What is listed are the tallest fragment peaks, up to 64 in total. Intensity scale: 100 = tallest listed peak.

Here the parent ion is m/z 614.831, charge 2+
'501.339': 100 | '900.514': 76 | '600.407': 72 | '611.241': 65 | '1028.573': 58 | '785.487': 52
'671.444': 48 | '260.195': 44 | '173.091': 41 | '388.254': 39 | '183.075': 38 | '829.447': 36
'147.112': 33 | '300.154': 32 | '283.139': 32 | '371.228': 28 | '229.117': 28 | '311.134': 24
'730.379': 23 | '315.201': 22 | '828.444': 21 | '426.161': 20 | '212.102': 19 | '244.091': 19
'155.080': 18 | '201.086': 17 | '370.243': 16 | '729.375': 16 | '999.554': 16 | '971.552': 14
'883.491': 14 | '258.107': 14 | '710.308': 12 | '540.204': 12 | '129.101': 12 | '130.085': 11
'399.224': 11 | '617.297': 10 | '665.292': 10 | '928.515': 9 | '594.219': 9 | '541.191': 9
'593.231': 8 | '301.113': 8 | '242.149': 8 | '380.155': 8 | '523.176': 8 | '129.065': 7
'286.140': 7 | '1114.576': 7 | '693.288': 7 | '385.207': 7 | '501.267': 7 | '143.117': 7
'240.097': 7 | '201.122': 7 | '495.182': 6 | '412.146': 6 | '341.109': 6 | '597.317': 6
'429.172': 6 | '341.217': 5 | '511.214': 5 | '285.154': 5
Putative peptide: EAGADNAVLQLK 99%
Modified residues: none; Share of listed intensity explained: 69%; Bond coverage: 10 of 11; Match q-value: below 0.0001; Neutral mass: 1227.647 Da; Order taken from the database: E1-A2
Annotated peaks: 129.065 int(AG); 129.101 y1-H2O; 130.085 y1-NH3; 147.112 y1; 173.091 a2; 183.075 b2-H2O; 201.086 b2; 240.097 b3-H2O; 242.149 int(LQ); 244.091 int(GAD); 258.107 b3; 260.195 y2; 285.154 int(NAV); 301.113 int(ADN); 311.134 b4-H2O; 341.217 int(VLQ); 370.243 y3-H2O; 371.228 y3-NH3; 388.254 y3; 426.161 b5-H2O; 501.339 y4; 540.204 b6-H2O; 541.191 b6-NH3; 600.407 y5; 611.241 b7-H2O; 671.444 y6; 710.308 b8-H2O; 785.487 y7; 883.491 y8-NH3; 900.514 y8; 971.552 y9; 1028.573 y10
Probable co-eluting peptide: IDAVVIDGEPAK [z=2] - 229.117 b2; 300.154 b3; 315.201 y3; 399.224 b4; 501.267 y5; 729.375 y7; 828.444 y8

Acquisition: Conditions of this sample: material: cell lysate; treatment: vehicle (DMSO); time: 4 h. Protease for the digest: trypsin. The instrument used was Orbitrap Fusion.